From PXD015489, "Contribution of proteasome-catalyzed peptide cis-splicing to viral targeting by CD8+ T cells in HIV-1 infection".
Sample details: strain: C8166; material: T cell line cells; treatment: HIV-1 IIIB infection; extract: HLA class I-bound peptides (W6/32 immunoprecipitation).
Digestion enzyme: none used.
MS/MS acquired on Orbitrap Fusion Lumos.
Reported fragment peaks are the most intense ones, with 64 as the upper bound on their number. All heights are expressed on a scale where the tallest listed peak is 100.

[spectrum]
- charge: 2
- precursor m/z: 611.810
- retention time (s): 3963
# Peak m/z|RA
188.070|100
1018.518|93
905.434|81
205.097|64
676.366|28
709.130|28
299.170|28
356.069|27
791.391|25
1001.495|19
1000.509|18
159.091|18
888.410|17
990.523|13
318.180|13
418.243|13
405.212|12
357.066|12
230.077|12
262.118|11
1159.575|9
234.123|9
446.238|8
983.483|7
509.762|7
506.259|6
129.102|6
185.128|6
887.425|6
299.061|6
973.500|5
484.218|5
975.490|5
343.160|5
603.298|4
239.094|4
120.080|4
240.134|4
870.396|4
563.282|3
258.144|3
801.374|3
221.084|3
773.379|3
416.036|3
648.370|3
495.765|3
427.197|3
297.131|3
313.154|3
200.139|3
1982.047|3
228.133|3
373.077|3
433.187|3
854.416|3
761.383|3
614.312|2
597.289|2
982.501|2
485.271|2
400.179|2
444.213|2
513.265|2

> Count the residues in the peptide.
Its length is 10 residues.

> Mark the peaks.
205.097 (y1), 318.180 (y2), 258.144 (b2), 405.212 (b3), 506.259 (b4), 563.282 (b5), 676.366 (b6), 791.391 (b7), 905.434 (b8), 1018.518 (b9), 509.762 (b9^2+), 801.374 (y7-NH3), 240.134 (b2-H2O), 773.379 (b7-H2O), 887.425 (b8-H2O), 888.410 (b8-NH3), 444.213 (b8-H2O^2+), 1000.509 (b9-H2O), 1001.495 (b9-NH3), 648.370 (a6), 990.523 (a9), 603.298 (precursor-NH3^2+), 200.139 (NL-CO internal), 228.133 (NL internal), 230.077 (DN internal), 343.160 (IDN internal), 400.179 (GIDN internal), 120.080 (imm. F), 159.091 (imm. W)

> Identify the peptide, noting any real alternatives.
KEFTGIDNLW (high)